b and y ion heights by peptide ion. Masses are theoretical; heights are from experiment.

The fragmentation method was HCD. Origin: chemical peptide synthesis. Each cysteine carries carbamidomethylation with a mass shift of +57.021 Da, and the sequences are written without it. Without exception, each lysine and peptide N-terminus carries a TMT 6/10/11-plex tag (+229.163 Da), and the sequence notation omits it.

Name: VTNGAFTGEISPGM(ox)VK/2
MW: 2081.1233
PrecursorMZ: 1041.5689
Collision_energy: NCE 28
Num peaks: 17
329.24 71 b1
376.28 71 y1
430.29 29 b2
475.34 29 y2
544.33 29 b3
601.35 14 b4
672.39 57 b5
776.45 100 y5
819.46 43 b6
863.49 57 y6
920.50 29 b7
976.57 29 y7
1106.57 43 b9
1162.63 14 y9
1219.65 57 b10
1263.68 14 y10
1306.68 57 b11

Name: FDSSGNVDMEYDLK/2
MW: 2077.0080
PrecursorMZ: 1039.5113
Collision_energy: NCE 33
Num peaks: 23
376.28 50 y1
377.24 14 b1
489.36 100 y2
492.27 59 b2
579.30 12 b3
604.39 16 y3
666.33 11 b4
723.35 5 b5
767.45 23 y4
837.39 21 b6
896.49 9 y5
936.46 14 b7
1027.53 33 y6
1051.49 47 b8
1142.56 10 y7
1182.53 6 b9
1241.63 3 y8
1311.57 11 b10
1355.67 2 y9
1412.69 4 y10
1474.64 2 b11
1586.76 6 y12
1589.66 14 b12

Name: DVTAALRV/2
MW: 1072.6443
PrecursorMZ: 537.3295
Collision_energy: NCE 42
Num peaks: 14
118.09 4 y1
274.19 6 y2
345.20 48 b1
387.27 4 y3
444.27 19 b2
458.31 4 y4
478.79 15 b7(2+)
529.35 7 y5
545.31 31 b3
616.35 75 b4
630.39 43 y6
687.39 100 b5
729.46 41 y7
800.47 22 b6

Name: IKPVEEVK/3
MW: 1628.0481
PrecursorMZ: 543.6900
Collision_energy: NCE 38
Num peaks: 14
343.25 44 b1
350.76 93 b2(2+)
376.28 51 y1
399.29 7 b3(2+)
448.82 33 b4(2+)
475.34 40 y2
513.34 40 b5(2+)
577.86 62 b6(2+)
604.39 31 y3
627.40 22 b7(2+)
643.91 73 y7(2+)
733.43 40 y4
832.50 18 y5
929.55 100 y6

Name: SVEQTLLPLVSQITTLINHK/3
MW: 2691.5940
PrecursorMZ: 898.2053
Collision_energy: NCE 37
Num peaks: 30
257.17 2 y2(2+)
314.19 4 y3(2+)
317.20 5 b1
370.73 2 y4(2+)
376.28 46 y1
416.27 4 b2
477.80 4 y6(2+)
513.33 26 y2
528.32 5 y7(2+)
545.31 10 b3
584.87 3 y8(2+)
627.38 36 y3
673.37 10 b4
692.41 2 y10(2+)
740.46 26 y4
741.95 3 y11(2+)
774.42 37 b5
847.01 3 y13(2+)
853.55 13 y5
887.50 60 b6
954.59 14 y6
1000.59 100 b7
1055.64 31 y7
1168.73 11 y8
1210.72 9 b9
1296.78 5 y9
1309.79 7 b10
1383.82 13 y10
1482.88 3 y11
1693.02 4 y13